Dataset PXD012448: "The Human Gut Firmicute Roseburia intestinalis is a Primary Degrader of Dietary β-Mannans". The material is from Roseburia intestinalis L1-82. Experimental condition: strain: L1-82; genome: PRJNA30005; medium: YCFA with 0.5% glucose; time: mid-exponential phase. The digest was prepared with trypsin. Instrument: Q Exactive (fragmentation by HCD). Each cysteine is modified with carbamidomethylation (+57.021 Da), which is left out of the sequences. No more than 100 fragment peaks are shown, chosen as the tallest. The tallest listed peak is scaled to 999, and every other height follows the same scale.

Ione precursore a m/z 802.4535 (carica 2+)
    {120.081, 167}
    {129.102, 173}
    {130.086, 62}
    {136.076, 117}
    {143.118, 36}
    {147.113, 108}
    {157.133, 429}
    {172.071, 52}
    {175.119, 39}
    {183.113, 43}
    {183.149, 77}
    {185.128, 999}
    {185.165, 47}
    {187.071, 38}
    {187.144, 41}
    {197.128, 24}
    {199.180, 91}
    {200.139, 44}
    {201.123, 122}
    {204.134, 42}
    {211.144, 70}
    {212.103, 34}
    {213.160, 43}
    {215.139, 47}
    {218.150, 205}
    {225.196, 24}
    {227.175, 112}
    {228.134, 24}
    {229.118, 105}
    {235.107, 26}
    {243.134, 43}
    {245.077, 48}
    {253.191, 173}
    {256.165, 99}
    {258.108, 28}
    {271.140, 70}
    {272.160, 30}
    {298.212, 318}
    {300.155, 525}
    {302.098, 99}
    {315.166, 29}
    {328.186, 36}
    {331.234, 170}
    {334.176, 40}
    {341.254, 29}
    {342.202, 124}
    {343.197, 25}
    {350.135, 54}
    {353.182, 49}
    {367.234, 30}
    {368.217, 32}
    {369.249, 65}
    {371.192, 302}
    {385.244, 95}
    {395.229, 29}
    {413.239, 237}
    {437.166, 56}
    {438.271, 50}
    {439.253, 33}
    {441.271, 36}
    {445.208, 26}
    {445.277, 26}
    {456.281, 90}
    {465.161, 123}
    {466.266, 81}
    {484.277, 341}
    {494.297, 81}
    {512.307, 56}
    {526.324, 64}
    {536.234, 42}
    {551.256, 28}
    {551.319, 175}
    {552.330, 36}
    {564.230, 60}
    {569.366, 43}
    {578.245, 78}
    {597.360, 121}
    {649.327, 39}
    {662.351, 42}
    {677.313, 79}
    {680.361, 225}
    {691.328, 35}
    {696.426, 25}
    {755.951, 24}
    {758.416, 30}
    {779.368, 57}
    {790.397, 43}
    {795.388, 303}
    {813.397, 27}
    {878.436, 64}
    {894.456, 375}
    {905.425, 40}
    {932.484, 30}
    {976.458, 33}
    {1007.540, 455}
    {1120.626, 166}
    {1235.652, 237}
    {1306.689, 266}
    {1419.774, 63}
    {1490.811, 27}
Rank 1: IAIADILVDEGYIAK (firm)
Chemical formula: C74H122N16O23 | Matched intensity: 77% | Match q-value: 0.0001 | Measured neutral mass: 1602.892 Da
Explained peaks: y1-H2O = 129.102, y1-NH3 = 130.086, imm(Y) = 136.076, y1 = 147.113, a2 = 157.133, b2 = 185.128, internal-LV-CO = 185.165, internal-AD = 187.071, internal-IL-CO = 199.180, y2-H2O = 200.139, y2-NH3 = 201.123, internal-LV = 213.160, y2 = 218.150, internal-IL = 227.175, internal-DI = 229.118, internal-DE = 245.077, internal-AIA = 256.165, b3 = 298.212, internal-IAD = 300.155, internal-DEG = 302.098, internal-LVD = 328.186, y3 = 331.234, internal-GYI = 334.176, a4 = 341.254, internal-DIL = 342.202, internal-EGY = 350.135, b4 = 369.249, internal-AIAD = 371.192, internal-IADI = 413.239, internal-DILV = 441.271, a5 = 456.281, internal-DEGY = 465.161, b5-H2O = 466.266, b5 = 484.277, y4 = 494.297, y5 = 551.319, a6 = 569.366, b6 = 597.360, y6-H2O = 662.351, y6 = 680.361, y7 = 795.388, y8 = 894.456, y9 = 1007.540, y10 = 1120.626, y11 = 1235.652, y12 = 1306.689, y13 = 1419.774, y14 = 1490.811